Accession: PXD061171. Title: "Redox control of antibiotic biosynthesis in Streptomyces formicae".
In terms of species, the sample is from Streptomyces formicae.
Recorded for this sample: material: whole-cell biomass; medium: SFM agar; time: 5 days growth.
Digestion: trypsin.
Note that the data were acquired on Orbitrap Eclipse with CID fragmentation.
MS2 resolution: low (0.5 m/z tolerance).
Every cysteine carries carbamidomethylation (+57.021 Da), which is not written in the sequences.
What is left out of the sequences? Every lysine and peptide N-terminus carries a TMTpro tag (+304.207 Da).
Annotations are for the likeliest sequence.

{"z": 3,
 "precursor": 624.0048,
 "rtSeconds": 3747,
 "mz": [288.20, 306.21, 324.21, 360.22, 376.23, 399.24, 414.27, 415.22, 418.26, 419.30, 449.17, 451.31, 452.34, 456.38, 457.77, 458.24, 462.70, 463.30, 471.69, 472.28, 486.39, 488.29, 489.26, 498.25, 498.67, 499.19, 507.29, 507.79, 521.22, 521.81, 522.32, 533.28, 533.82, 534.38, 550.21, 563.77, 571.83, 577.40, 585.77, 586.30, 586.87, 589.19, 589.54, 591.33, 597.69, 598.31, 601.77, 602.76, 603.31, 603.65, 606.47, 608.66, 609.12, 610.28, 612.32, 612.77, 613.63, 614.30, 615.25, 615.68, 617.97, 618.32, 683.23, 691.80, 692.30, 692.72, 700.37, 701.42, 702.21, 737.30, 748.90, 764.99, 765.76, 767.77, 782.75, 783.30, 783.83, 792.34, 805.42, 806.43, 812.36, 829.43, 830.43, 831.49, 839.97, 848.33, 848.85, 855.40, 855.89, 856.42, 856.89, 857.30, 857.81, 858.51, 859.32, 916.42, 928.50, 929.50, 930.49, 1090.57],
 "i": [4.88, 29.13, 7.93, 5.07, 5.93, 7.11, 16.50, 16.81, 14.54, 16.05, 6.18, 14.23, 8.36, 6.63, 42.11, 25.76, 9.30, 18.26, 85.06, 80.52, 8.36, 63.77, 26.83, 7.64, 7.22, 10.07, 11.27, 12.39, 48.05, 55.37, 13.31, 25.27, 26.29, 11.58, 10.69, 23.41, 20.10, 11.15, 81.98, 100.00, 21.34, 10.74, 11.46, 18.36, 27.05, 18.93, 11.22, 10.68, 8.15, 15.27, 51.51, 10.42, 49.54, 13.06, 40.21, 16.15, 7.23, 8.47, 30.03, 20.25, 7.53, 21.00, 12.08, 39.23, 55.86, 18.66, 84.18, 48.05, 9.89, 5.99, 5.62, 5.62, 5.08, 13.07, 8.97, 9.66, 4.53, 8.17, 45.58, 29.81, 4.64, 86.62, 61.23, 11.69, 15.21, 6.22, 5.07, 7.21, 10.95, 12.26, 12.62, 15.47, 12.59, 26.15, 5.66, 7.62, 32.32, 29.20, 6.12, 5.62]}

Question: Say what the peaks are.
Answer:
mz,ion
829.43,y(7)
471.69,b(7)++
700.37,y(6)
585.77,b(9)++
488.29,y(4)
692.30,b(11)++
521.22,b(8)++
701.42,y(6) iso1
805.42,b(6)
928.50,y(8)
806.43,b(6) iso1
533.28,y(9)++
618.32,precursor-H2O+++
415.22,y(7)++
792.34,b(13)++
603.31,y(5)
848.33,b(14)++
376.23,b(1)
288.20,y(2)
812.36,y(7)-NH3

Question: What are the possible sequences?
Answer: ALGSGDHVEPDLSIR - 0.99